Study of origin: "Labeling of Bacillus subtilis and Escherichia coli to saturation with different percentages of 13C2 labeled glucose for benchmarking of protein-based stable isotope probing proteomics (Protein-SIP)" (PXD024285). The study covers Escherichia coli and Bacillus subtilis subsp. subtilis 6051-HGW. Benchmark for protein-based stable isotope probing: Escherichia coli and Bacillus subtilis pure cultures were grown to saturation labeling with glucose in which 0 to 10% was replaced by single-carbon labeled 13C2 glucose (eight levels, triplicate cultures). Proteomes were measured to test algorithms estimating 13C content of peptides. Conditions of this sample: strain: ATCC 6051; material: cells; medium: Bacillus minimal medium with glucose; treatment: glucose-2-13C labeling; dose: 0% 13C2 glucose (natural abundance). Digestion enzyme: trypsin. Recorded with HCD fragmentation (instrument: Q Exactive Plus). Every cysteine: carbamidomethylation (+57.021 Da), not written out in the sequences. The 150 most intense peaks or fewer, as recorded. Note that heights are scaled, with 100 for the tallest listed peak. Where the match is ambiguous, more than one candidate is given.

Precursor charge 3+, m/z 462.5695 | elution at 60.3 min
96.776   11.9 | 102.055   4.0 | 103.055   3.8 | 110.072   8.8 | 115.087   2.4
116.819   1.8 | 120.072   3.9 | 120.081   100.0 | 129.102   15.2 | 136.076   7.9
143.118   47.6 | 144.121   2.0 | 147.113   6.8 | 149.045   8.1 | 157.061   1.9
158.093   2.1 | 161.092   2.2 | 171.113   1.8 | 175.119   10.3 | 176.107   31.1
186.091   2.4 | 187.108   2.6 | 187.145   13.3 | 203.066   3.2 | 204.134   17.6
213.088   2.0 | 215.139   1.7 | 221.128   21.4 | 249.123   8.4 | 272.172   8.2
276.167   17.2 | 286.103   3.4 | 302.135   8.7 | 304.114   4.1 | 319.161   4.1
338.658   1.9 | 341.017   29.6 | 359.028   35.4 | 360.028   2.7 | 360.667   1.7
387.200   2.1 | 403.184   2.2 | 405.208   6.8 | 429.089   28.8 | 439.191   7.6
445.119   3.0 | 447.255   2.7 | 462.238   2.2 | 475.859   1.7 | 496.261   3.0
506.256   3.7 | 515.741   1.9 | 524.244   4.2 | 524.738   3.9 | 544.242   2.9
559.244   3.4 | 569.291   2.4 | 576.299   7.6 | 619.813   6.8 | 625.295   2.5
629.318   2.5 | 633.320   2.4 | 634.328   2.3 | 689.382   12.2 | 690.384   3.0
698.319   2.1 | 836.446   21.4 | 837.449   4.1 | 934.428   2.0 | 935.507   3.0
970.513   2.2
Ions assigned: 147.113: y1; 204.134: y2; 319.161: y3; 447.255: y4; 576.299: y5; 689.382: y6; 836.446: y7; 935.507: y8; 569.291: y10++; 619.813: y11++; 249.123: b2; 129.102: y1-H2O; 187.108: y2-NH3; 302.135: y3-NH3; 221.128: a2; 286.103: int TSD-H2O; 304.114: int TSD; 403.184: int TSDV; 102.055: immonium E; 120.081: immonium F; 690.384: y6 isotope; 837.449: y7 isotope
Likeliest peptide: FTSDVFLEKDGK
Confidence in the match: very high, 99%
Modified residues: none | Elemental formula: C63H96N14O21 | Mass error: -0.6 ppm | Share of listed intensity explained: 42% | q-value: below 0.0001 | Protein match: HPr-like protein Crh (crh, O06976) | Location: 29-40 | Organism: Bacillus subtilis | Observed mass: 1384.687 Da | Residues whose order the peaks leave open: S3-D4